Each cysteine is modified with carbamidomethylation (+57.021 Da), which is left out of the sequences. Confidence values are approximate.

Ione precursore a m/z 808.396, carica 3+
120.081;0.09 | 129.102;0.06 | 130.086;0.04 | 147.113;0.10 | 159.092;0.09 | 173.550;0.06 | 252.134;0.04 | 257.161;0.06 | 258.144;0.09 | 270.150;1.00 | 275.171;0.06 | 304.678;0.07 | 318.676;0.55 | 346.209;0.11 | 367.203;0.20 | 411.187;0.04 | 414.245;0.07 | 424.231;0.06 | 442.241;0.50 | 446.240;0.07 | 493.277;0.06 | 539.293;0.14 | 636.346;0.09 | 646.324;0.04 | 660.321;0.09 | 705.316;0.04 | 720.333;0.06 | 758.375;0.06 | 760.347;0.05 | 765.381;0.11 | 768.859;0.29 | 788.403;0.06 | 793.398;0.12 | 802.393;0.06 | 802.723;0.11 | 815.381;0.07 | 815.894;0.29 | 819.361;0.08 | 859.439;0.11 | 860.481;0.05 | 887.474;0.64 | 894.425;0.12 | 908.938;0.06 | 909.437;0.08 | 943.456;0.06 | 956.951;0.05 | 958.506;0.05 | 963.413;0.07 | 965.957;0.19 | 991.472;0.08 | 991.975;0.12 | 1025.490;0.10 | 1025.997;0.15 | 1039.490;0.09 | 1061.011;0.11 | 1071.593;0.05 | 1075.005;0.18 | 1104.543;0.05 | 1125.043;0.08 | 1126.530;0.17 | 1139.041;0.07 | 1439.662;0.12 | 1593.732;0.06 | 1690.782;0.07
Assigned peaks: no assignments
Candidate sequences: unidentified

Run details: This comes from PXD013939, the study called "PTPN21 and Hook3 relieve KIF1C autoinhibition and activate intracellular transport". Source species: Homo sapiens. Conditions of this sample: material: purified recombinant KIF1C-GFP; treatment: none (KIF1C alone); salt: 500 mM NaCl. Proteins were cut into peptides with trypsin. Data acquired on Orbitrap Fusion.